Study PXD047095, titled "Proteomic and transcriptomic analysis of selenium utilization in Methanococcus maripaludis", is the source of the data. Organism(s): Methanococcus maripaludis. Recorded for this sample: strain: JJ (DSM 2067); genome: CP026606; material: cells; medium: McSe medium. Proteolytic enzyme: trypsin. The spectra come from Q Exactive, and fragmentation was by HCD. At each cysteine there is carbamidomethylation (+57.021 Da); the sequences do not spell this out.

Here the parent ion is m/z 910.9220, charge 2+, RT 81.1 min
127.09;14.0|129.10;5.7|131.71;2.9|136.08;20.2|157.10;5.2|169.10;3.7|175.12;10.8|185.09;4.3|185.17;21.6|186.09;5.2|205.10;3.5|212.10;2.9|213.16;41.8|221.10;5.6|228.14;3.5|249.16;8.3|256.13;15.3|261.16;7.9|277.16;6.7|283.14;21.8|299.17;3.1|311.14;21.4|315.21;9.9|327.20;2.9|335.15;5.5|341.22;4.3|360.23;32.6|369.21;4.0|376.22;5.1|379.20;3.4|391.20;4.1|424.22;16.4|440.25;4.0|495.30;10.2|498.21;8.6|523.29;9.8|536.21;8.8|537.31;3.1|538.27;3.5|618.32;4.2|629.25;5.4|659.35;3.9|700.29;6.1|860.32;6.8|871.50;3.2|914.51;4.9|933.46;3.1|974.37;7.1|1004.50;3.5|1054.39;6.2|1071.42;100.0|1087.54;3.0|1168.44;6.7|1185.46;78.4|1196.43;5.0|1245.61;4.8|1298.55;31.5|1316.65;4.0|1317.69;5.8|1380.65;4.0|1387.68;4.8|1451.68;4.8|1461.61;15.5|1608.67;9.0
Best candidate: VLFYINPNCAMYCR (very high)
Mods: only the fixed ones | From protein: L-lysine 2,3-aminomutase (ablA, Q6LYX4) | Location: 128-141 | Protein's organism: Methanococcus maripaludis
Fragment assignments: 136.08 is imm(Y) | 175.12 is y1 | 185.17 is a2 | 212.10 is int(NP) | 213.16 is b2 | 228.14 is int(IN) | 249.16 is int(YI-28) | 261.16 is int(LF) | 277.16 is int(YI) | 283.14 is int(FY-28) | 311.14 is int(FY) | 335.15 is y2 | 360.23 is b3 | 391.20 is int(YIN) | 424.22 is int(LFY) | 495.30 is a4 | 498.21 is y3 | 523.29 is b4 | 536.21 is y8^2 | 537.31 is int(LFYI) | 538.27 is int(FYIN) | 629.25 is y4 | 700.29 is y5 | 860.32 is y6 | 974.37 is y7 | 1054.39 is y8-17 | 1071.42 is y8 | 1168.44 is y9-17 | 1185.46 is y9 | 1298.55 is y10 | 1461.61 is y11 | 1608.67 is y12